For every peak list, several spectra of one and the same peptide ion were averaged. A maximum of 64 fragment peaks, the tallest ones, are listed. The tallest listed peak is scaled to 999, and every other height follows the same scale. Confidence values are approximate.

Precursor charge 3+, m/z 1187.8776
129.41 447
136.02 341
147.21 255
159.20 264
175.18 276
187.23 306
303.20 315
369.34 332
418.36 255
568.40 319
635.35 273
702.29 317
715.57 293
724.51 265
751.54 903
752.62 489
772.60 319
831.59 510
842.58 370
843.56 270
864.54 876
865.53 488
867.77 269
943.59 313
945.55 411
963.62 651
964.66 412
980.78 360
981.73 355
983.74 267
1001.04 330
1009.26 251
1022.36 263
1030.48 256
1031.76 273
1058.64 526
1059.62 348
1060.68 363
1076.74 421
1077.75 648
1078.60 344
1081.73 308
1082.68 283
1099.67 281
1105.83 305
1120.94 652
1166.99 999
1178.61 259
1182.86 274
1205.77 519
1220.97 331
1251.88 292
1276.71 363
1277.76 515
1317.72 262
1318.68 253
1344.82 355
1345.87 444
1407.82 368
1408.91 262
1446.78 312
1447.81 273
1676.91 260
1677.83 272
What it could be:
- SDFREPVNIGSDEMVSM(+15.99)N(+0.98)EMAEIVLGFEDRK | moderate, 70%
- SDFREPVNIGSDEM(+15.99)VSMN(+0.98)EMAEIVLGFEDRK | very low, 15%
- SDFREPVN(+0.98)IGSDEMVSM(+15.99)NEMAEIVLGFEDRK | very low, 5%
- SDFREPVNIGSDEMVSMN(+0.98)EM(+15.99)AEIVLGFEDRK | very low, 5%
Assignments under the best match: [(147.21, "y1"), (175.18, "a2"), (303.20, "y2"), (418.36, "y3"), (635.35, "b5"), (751.54, "y6"), (752.62, "y6 M+1"), (831.59, "b7"), (864.54, "y7"), (865.53, "y7 M+1"), (943.59, "y16++"), (945.55, "b8"), (963.62, "y8"), (964.66, "y8 M+1"), (1058.64, "b9 or y18++"), (1076.74, "y9"), (1120.94, "y29+++"), (1205.77, "y10"), (1276.71, "y11"), (1317.72, "b12"), (1318.68, "b12 M+1"), (1407.82, "y12"), (1408.91, "y12 M+1"), (1446.78, "b13"), (1447.81, "b13 M+1"), (1676.91, "b15"), (1677.83, "b15 M+1")]

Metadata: Organism(s): Zea mays. Tandem mass spectra were obtained by HCD. Fragments were measured at unit resolution, so match them within 0.5 m/z.